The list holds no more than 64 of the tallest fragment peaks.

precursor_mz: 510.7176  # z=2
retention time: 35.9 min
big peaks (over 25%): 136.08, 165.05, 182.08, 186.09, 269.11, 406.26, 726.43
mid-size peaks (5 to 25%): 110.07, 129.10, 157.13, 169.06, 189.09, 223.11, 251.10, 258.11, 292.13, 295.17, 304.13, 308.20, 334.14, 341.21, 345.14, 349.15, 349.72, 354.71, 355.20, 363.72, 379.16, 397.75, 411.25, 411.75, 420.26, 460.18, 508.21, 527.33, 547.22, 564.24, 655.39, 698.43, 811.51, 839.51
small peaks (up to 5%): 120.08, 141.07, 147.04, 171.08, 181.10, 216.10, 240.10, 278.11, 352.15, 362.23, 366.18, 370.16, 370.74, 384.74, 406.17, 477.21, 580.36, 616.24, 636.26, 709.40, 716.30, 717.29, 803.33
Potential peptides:
- ANYQSSTSY (prob. 0.99)
Modified residues: none; Formula: C43H61N11O18; Precursor error: +1.0 ppm; Intensity explained: 41%; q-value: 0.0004; Neutral mass: 1019.421 Da
Explained peaks:
imm Y: 136.08
b2-NH3: 169.06
y1: 182.08
b2: 186.09
y2-H2O: 251.10
y2: 269.11
b3: 349.15
y3-H2O: 352.15
y3: 370.16
int YQS: 379.16
int NYQ: 406.17
b4-NH3: 460.18
b4: 477.21
b5-NH3: 547.22
b5: 564.24

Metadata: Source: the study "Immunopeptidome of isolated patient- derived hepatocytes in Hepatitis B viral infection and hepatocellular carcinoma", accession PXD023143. Sample organism: Homo sapiens. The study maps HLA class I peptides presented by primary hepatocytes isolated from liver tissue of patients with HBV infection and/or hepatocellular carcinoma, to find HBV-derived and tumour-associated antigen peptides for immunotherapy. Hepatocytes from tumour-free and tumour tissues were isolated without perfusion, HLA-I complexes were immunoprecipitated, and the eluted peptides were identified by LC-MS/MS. Sample details: extract: HLA-I bound peptides (immunoprecipitation). There was no protease digestion in this experiment. Instrument = Orbitrap Fusion Lumos; fragmentation = HCD.